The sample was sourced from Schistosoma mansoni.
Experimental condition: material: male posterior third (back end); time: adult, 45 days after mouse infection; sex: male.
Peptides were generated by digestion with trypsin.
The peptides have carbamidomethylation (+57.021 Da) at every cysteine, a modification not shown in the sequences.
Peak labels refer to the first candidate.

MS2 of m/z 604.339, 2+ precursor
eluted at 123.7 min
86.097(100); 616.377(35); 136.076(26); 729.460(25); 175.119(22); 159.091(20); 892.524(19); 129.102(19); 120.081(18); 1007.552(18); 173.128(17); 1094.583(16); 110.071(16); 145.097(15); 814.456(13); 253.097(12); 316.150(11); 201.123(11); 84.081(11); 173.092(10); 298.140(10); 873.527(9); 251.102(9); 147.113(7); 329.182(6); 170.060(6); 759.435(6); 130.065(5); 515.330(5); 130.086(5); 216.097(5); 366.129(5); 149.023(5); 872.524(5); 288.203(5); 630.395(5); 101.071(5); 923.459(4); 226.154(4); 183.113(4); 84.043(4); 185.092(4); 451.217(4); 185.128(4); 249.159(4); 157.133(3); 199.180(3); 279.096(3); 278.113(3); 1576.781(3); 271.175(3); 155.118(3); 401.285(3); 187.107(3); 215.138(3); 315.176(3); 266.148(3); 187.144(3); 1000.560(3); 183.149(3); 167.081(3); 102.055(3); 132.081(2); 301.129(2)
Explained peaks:
  175.119 y1
  288.203 y2
  401.285 y3
  515.330 y4
  616.377 y5
  729.460 y6
  892.524 y7
  1007.552 y8
  1094.583 y9
  201.123 b2
  316.150 b3
  271.175 y2-NH3
  183.113 b2-H2O
  298.140 b3-H2O
  173.128 a2
  187.144 internal IT-CO
  215.138 internal IT
  216.097 internal TN
  251.102 internal DY-CO
  279.096 internal DY
  329.182 internal ITN
  366.129 internal SDY
  86.097 immonium L/I
  136.076 immonium Y
Call: LSDYITNLIR
How sure: confident, 99%
Modifications: none
Calculated mass: 1206.6608 Da
Matched intensity: 59%
Backbone bonds with an ion: 9 of 9
Source protein: Ferritin-1 heavy chain (SCM-1, P25319)
Position in protein: 144-153
Protein's organism: Schistosoma mansoni
Measured neutral mass: 1206.663 Da
Residues whose order the peaks leave open: none